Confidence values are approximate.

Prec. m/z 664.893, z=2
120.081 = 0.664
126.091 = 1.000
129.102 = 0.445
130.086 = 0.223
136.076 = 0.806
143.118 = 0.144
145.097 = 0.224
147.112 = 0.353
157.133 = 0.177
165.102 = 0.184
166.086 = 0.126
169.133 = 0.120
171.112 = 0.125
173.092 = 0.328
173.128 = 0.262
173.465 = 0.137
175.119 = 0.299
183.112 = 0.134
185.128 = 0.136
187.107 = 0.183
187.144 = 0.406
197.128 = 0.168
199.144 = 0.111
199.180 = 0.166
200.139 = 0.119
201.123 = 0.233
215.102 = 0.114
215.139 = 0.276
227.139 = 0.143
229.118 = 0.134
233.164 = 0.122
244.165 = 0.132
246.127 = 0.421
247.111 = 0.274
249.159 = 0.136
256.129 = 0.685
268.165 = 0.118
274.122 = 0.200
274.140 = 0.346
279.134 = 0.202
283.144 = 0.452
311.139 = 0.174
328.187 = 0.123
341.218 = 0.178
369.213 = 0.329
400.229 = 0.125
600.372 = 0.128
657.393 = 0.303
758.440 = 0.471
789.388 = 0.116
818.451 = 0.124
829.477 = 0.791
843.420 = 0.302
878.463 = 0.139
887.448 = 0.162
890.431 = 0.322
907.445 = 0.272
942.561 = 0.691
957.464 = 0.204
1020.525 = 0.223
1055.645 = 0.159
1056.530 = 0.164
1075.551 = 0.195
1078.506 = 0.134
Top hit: TATILATGGPSLVK - 99%
PTMs: none
Calculated mass: 1327.7711 Da
Explained intensity: 32%
Cleavages seen: 8 of 13
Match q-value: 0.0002
Observed mass: 1327.771 Da
What each peak is:
mz,ion
829.48,y9
942.56,y10
256.13,b3-H2O
758.44,y8
129.10,y1-H2O
147.11,y1
274.14,b3
369.21,b4-H2O
173.09,b2
657.39,y7
145.10,a2
130.09,y1-NH3
1055.65,y11
600.37,y6

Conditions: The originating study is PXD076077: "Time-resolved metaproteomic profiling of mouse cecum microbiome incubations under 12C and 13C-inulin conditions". The proteins underwent trypsin digestion. The measurements used Orbitrap Fusion as the mass spectrometer and HCD for fragmentation.